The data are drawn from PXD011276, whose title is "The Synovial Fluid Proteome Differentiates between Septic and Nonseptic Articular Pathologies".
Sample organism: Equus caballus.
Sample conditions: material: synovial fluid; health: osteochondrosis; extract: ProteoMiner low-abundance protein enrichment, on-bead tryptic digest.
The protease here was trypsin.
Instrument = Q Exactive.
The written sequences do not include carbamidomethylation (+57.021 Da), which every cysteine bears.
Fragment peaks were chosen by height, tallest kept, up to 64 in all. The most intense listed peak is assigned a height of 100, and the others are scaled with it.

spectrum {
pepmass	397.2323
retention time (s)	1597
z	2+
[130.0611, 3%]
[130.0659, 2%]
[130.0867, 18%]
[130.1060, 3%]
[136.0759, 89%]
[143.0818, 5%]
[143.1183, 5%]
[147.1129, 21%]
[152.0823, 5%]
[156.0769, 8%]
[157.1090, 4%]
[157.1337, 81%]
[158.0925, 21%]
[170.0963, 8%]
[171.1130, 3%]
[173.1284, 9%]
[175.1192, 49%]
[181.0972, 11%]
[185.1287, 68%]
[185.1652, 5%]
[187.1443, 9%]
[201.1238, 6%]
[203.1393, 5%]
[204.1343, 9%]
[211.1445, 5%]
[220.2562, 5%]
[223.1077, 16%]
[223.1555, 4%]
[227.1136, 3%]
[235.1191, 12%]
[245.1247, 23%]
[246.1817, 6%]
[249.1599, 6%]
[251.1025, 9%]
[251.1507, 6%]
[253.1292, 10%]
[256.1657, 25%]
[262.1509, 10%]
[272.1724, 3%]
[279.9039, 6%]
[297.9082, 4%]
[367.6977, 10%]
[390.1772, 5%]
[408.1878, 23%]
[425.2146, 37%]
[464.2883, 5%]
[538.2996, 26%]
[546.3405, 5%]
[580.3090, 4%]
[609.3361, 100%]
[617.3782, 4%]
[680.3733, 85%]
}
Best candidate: IAALYSR
Est. probability: 0.99
Other possibilities: n/a
Modified residues: none; Chemical formula: C36H60N10O10; Theoretical neutral mass: 792.4494 Da; Mass error: +0.8 ppm; Bond coverage: 6 of 6; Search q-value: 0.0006; Source protein: Coagulation factor XII (F12, F7DGR1); Neutral mass: 792.450 Da; Termini: one end was not made by the enzyme
Interpreted peaks:
m/z 175.1192: y1
m/z 262.1509: y2
m/z 425.2146: y3
m/z 538.2996: y4
m/z 609.3361: y5
m/z 680.3733: y6
m/z 185.1287: b2
m/z 256.1657: b3
m/z 157.1090: y1-H2O
m/z 158.0925: y1-NH3
m/z 245.1247: y2-NH3
m/z 408.1878: y3-NH3
m/z 157.1337: a2
m/z 143.0818: internal-AA
m/z 223.1077: internal-YS-CO
m/z 251.1025: internal-YS
m/z 136.0759: Imm-Y